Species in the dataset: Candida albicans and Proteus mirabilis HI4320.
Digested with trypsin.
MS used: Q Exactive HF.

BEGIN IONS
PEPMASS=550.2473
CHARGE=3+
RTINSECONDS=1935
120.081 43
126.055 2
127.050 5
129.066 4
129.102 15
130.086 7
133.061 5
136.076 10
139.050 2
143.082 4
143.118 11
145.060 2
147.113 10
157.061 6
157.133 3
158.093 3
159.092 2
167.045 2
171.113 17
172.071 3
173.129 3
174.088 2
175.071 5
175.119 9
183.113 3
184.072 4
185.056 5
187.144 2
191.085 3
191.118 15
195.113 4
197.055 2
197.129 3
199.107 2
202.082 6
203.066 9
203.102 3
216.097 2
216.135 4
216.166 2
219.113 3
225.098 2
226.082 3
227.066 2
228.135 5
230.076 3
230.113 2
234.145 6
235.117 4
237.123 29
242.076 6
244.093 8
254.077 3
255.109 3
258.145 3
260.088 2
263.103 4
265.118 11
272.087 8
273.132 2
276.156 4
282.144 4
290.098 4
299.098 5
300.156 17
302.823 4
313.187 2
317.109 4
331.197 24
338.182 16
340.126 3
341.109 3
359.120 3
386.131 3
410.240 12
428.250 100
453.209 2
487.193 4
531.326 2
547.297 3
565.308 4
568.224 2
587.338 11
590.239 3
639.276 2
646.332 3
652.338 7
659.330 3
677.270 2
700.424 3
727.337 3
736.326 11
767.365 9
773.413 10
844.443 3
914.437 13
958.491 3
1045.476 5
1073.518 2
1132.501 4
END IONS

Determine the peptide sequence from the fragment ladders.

The precursor has m/z 550.2473 and charge 3+, which gives a neutral mass of 1647.720 Da.

Reading from the C-terminal end, the y series starts at water plus a proton (19.018):
y1 147.113: +128.095 = K
y2 234.145: +87.032 = S
y3 331.197: +97.052 = P
y4 428.250: +97.053 = P
y5 565.308: +137.058 = H
y6 652.338: +87.030 = S
y7 767.365: +115.027 = D
y8 914.437: +147.072 = F
y9 1045.476: +131.039 = M
y10 1132.501: +87.025 = S
Last y ion to whole peptide (MH+): 516.23 = a gap (residues unknown)

Beginning at a proton (1.007), read the b ions from the N-terminus:
b2 171.113: +170.106 = possibly A + V, or G + L/I (order not shown)
b3 228.135: +57.022 = G

Given the precursor mass, the b ion at 228.135 and the y ion at 1132.501 break bonds that are 289.10 apart: a gap (residues unknown)

Reading, N- to C-terminus: <gap 170.106>G<gap 289.10>SMFDSHPPSK (unresolved stretches are given as masses).

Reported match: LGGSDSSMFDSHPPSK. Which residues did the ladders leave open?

170.106 Da is LG, whose residues add up to 170.106.
289.10 Da is SDS, whose residues add up to 289.091.
The peptide's calculated mass is 1647.720 Da.

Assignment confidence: 0.99
Assignments: 120.081 imm F; 127.050 GS-H2O internal; 129.102 y1-H2O; 130.086 y1-NH3; 143.118 a2; 145.060 GS internal; 147.113 y1; 157.061 SS-H2O internal; 171.113 b2; 175.071 SS internal; 184.072 GGS-H2O internal; 185.056 SD-H2O internal; 195.113 PP internal; 202.082 GGS internal; 203.066 SD internal; 216.135 y2-H2O; 225.098 SH internal; 228.135 b3; 234.145 y2; 235.117 HP internal; 242.076 GSD-H2O internal; 260.088 GSD internal; 263.103 FD internal; 272.087 SDS-H2O internal; 282.144 PPS internal; 290.098 SDS internal; 313.187 y3-H2O; 317.109 GGSD internal; 331.197 y3; 340.126 DSH internal; 410.240 y4-H2O; 428.250 y4; 487.193 FDSH internal; 547.297 y5-H2O; 565.308 y5; 652.338 y6; 767.365 y7; 914.437 y8; 1045.476 y9; 1132.501 y10